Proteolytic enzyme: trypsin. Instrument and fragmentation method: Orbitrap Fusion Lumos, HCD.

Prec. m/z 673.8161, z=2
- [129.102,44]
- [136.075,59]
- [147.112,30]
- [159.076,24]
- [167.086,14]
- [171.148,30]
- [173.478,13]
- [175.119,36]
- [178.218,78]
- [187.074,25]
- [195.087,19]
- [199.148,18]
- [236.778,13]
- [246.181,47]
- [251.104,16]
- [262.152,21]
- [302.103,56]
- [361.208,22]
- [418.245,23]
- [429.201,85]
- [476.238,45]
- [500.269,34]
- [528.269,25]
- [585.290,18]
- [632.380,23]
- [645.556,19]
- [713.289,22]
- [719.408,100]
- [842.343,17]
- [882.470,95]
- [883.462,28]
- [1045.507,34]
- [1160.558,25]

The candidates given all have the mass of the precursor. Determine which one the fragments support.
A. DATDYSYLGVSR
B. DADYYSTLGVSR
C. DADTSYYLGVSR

Best fit: B
Match counts for b and y ions: 5 for A, 9 for B and 6 for C.

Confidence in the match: 0.99
What each peak is: y7 719.408 | y8 882.470 | imm(Y) 136.075 | b3 302.103 | y1 175.119 | y10 1160.558 | b2 187.074 | a2 159.076 | y6 632.380 | y4 418.245 | y2 262.152 | int(YS) 251.104